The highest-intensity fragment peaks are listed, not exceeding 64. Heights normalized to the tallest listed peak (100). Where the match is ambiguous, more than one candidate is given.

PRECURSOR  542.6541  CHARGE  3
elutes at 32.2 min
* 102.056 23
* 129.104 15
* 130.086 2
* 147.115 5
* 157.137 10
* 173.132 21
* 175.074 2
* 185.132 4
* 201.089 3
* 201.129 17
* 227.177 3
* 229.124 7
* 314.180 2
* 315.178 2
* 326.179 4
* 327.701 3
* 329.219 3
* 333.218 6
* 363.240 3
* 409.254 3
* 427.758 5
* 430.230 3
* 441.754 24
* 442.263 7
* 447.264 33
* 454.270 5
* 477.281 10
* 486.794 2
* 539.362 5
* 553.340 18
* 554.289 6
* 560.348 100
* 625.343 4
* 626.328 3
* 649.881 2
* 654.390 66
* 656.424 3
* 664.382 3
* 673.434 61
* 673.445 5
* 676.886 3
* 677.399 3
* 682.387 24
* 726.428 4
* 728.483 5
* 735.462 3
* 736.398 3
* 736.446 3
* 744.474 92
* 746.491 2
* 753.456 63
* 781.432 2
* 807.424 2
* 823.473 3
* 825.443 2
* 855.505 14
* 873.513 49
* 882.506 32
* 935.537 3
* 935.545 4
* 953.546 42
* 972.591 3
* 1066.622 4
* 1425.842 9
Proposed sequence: SIKPLDVEAIINSVK (99%)
Modified residues: none
Formula: C73H128N18O23
Precursor mass error: +0.3 ppm
Explained intensity: 89%
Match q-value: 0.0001
Precursor neutral mass: 1624.940 Da
Marked peaks: 147.115 -> y1 | 333.218 -> y3 | 447.264 -> y4 | 560.348 -> y5 | 673.434 -> y6 | 744.474 -> y7 | 873.513 -> y8 | 972.591 -> y9 | 486.794 -> y9 2+ | 1425.842 -> y13 | 201.129 -> b2 | 329.219 -> b3 | 539.362 -> b5 | 654.390 -> b6 | 327.701 -> b6 2+ | 753.456 -> b7 | 882.506 -> b8 | 441.754 -> b8 2+ | 953.546 -> b9 | 477.281 -> b9 2+ | 1066.622 -> b10 | 129.104 -> y1-H2O | 130.086 -> y1-NH3 | 430.230 -> y4-NH3 | 855.505 -> y8-H2O | 409.254 -> b4-NH3 | 735.462 -> b7-H2O | 736.446 -> b7-NH3 | 935.537 -> b9-H2O | 682.387 -> b13-NH3 2+ | 173.132 -> a2 | 157.137 -> int AI-CO | 185.132 -> int AI | 201.089 -> int EA | 227.177 -> int II | 454.270 -> int KPLD | 554.289 -> int PLDVE | 102.056 -> immonium E

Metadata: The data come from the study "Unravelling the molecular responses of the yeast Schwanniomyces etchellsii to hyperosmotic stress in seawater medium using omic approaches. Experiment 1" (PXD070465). Proteolytic enzyme: trypsin. Instrument used: TripleTOF 6600+.